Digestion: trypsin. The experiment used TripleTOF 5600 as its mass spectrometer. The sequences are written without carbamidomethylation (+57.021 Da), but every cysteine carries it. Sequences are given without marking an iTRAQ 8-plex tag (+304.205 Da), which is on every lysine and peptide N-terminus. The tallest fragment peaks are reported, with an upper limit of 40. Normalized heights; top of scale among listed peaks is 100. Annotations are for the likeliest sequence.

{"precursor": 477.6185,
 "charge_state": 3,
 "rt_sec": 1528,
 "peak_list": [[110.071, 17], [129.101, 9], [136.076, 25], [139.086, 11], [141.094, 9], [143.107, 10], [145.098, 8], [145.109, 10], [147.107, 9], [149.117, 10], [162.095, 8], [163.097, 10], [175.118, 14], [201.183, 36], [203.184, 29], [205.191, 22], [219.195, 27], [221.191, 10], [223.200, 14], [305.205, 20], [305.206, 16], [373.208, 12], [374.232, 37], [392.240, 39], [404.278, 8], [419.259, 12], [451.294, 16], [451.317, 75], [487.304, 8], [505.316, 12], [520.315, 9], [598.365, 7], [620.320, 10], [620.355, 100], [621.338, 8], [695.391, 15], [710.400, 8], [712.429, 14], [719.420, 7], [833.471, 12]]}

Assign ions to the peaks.
b1 (392.240), y1 (451.317), y6++ (520.315), b3 (620.355), y3-NH3 (695.391), y3 (712.429), b4 (719.420), b5 (833.471)

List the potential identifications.
SLDVNFK [confident, 98%]

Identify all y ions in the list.
y1, y3 and y6.

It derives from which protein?
Short chain dehydrogenase/reductase family 16C member 5 (SDR16C5, A0ABI7XZJ0), residues 145 to 151.

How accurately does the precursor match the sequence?
Calculated m/z: 477.6203; error: -3.7 ppm.

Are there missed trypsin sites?
Missed cleavages: none.